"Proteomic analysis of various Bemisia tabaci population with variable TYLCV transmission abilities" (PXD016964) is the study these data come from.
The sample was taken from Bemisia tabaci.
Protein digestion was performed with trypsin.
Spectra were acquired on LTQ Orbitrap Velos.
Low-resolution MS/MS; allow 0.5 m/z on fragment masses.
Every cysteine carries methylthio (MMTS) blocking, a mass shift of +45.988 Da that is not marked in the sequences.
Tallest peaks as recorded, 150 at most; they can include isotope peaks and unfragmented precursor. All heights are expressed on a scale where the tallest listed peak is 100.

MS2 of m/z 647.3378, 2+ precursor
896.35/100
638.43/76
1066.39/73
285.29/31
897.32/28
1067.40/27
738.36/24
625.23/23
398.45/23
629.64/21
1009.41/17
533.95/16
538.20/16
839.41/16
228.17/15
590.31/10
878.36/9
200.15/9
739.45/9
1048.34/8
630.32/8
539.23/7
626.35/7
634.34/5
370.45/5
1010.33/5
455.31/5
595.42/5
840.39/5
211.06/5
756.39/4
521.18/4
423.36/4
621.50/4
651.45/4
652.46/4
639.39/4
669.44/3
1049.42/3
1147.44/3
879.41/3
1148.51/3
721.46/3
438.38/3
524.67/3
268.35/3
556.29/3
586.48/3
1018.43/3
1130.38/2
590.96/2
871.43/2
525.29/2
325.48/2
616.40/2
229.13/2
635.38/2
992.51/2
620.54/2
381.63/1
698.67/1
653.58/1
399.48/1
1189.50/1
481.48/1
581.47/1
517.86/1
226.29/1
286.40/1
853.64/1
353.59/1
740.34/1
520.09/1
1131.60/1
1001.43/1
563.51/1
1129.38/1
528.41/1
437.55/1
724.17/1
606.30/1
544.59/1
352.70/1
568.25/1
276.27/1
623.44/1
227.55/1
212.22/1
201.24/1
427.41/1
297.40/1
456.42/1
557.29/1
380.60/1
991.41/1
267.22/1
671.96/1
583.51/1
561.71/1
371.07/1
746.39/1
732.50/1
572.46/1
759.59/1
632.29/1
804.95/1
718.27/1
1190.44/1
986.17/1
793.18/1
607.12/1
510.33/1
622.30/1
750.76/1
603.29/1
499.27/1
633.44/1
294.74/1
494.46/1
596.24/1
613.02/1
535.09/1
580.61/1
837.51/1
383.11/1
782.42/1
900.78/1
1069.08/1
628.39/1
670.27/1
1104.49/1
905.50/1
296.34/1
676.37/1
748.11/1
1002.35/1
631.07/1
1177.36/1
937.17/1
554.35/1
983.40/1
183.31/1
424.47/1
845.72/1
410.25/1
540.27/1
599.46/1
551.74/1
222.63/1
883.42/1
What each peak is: a2 at 200.15; b2-NH3 at 211.06; b2 at 228.17; b3 at 285.29; b4 at 398.45; b4 iso1 at 399.48; y3 at 423.36; y3 iso1 at 424.47; b5-NH3 at 438.38; b5 at 455.31; b5 iso1 at 456.42; y4-NH3 at 521.18; y10²⁺ at 533.95; y4 at 538.20; b6 at 556.29; b6 iso1 at 557.29; y11²⁺ at 590.31; y5 at 625.23; y5 iso1 at 626.35; prec-H2O²⁺ at 638.43; b7-H2O at 651.45; b7 at 669.44; b7 iso1 at 670.27; y6-NH3 at 721.46; y6 at 738.36; b8 at 756.39; y7 at 839.41; y7 iso1 at 840.39; b9 at 871.43; y8-H2O at 878.36; y8 at 896.35; y8 iso1 at 897.32; y9 at 1009.41; y9 iso1 at 1010.33; b10 at 1018.43; y10 at 1066.39; y10 iso1 at 1067.40; b11-NH3 at 1130.38; b11 at 1147.44
Likeliest peptide: NLGLGTLSDFEK, probability 99%
Molecular formula: C57H92N14O20; Calculated monoisotopic mass: 1292.6612 Da; Matched intensity: 76%; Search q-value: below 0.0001; Species: Bemisia tabaci; Stretches of unproven order: none